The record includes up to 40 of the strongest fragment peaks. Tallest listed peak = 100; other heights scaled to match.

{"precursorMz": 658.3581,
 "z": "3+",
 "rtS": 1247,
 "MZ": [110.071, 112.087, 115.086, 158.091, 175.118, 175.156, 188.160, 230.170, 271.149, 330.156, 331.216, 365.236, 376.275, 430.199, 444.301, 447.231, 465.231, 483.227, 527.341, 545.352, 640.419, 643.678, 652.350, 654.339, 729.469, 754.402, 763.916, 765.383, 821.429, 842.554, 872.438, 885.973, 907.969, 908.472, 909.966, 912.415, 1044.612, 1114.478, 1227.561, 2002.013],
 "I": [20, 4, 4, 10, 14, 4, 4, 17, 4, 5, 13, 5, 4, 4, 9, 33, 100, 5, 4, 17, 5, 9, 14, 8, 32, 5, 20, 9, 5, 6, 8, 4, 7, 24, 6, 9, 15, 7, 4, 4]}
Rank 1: [TMT6plex]-TITLALSDGGRPDNTGR
Match confidence: 99%
Chemical formula: C79[13C]4H142N25[15N]O29
Monoisotopic mass: 1972.0541 Da
Mass error: -0.8 ppm
Share of listed intensity explained: 77%
Backbone bonds with an ion: 10 of 16
Observed mass: 1972.052 Da
Residues the ladder does not order: L4-A5, S7-D8, G10-R11, P12-D13, N14-G16
Fragment annotation: 465.23 (y9^2+) | 447.23 (y4) | 729.47 (b5) | 763.92 (b13^2+) | 545.35 (b3) | 230.17 (cleaved tag) | 1044.61 (b8) | 175.12 (y1) | 652.35 (precursor-H2O^3+) | 331.22 (b1) | 158.09 (y1-NH3) | 765.38 (y15^2+) | 912.42 (y9-NH3) | 444.30 (b2) | 872.44 (y8) | 1114.48 (y11-NH3) | 842.55 (b6) | 483.23 (int(RPDN)) | 640.42 (b4-H2O) | 330.16 (y6^2+) | 271.15 (int(GGR)) | 1227.56 (y12-NH3) | 112.09 (imm. R-NH3) | 527.34 (b3-H2O) | 430.20 (y4-NH3)

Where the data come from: Species: Gallus gallus. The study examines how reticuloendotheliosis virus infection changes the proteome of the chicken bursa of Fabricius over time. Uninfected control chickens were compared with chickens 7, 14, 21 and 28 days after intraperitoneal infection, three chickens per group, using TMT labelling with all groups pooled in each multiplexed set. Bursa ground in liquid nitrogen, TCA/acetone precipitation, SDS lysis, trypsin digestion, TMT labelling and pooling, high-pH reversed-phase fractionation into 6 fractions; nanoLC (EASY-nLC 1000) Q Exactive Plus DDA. Protease: trypsin. The peptide ions were fragmented by HCD; the mass spectrometer was Q Exactive Plus.